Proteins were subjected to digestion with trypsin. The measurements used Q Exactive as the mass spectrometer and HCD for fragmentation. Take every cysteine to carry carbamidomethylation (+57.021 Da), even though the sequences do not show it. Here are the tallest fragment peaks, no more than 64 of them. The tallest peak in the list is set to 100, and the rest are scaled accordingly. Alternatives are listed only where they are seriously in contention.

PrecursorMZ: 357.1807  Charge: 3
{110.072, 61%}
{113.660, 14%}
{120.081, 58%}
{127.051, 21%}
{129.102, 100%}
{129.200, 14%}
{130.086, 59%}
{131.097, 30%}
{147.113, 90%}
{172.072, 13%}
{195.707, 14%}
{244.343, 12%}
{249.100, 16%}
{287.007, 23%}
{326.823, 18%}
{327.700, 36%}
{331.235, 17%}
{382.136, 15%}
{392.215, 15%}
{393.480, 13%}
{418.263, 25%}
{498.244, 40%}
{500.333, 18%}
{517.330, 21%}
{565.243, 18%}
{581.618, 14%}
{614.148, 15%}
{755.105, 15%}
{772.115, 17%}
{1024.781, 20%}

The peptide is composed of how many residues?
Number of residues: 10.

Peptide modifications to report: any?
No reportable modification.

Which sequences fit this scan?
#1 GNDEHVSAIK 0.99

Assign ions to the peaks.
Imm-H 110.072; y1-H2O 129.102; y1-NH3 130.086; y1 147.113; b2 172.072; y6++ 327.700; y3 331.235; internal-DEH 382.136; y7++ 392.215; y4 418.263; y9-NH3++ 498.244; y5 517.330

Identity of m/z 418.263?
m/z 418.263, ion y4, the last 4 residues (SAIK), charge 1+.